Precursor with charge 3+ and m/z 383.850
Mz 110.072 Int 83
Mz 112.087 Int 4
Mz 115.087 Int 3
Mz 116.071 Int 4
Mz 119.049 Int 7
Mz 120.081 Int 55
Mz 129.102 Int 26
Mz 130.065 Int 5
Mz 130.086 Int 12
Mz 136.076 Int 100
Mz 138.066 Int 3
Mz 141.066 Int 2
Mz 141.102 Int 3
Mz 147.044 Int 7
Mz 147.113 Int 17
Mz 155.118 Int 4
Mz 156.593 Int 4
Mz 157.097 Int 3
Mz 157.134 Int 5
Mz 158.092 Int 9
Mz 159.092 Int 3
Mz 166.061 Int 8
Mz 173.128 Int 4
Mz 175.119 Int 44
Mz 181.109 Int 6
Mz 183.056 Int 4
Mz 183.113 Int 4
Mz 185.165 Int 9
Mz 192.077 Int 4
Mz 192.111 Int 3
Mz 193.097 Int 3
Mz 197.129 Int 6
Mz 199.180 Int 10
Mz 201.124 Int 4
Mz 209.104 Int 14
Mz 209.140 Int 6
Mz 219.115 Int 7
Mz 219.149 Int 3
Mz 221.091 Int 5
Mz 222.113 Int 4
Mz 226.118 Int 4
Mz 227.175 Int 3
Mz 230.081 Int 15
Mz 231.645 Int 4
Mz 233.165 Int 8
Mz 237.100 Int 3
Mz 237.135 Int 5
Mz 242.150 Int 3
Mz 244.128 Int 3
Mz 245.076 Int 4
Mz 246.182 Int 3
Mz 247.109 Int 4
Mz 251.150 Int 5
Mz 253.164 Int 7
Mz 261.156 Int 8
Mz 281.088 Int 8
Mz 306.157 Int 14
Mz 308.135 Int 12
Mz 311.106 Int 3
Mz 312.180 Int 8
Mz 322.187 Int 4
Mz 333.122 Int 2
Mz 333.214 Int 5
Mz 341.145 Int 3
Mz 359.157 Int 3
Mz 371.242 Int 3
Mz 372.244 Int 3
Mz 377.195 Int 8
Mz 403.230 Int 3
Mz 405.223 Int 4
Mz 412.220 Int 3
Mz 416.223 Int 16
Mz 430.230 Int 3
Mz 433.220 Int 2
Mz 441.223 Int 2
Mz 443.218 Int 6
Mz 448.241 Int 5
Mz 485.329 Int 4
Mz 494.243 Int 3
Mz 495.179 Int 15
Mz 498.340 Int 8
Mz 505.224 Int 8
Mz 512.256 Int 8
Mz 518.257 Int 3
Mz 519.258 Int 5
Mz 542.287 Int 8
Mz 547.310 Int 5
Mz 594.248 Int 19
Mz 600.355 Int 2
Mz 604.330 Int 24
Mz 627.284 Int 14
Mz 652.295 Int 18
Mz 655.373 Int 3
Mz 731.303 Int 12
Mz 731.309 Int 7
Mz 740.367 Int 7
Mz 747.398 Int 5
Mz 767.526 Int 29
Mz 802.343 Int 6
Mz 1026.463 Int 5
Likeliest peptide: YM(ox)VIDEAHR
Assignment confidence: secure, 99%
Formula: C49H76N14O16S; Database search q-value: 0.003; Precursor neutral mass: 1148.528 Da; Order taken from the database: Y1-M2
Ion assignments:
110.072	imm H
112.087	imm R-17
136.076	imm Y
156.593	y2^2+
158.092	y1-17
175.119	y1
192.111	y3^2+
247.109	b2-64
311.106	b2
312.180	y2
494.243	y4-18
512.256	y4
627.284	y5
740.367	y6

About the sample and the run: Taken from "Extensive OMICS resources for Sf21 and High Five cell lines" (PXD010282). Species in the dataset: Spodoptera frugiperda and Trichoplusia ni. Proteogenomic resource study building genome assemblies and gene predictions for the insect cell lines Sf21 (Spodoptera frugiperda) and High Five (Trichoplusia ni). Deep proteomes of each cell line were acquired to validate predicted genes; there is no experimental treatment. The sample: strain: Sf21; material: cells; extract: tryptic peptides, high pH reversed-phase prefractionated; method: MaxQuant Andromeda peak list, HCD FTMS. Digestion enzyme: trypsin. Processing: isotope clusters collapsed and converted to charge 1; other peaks left as measured.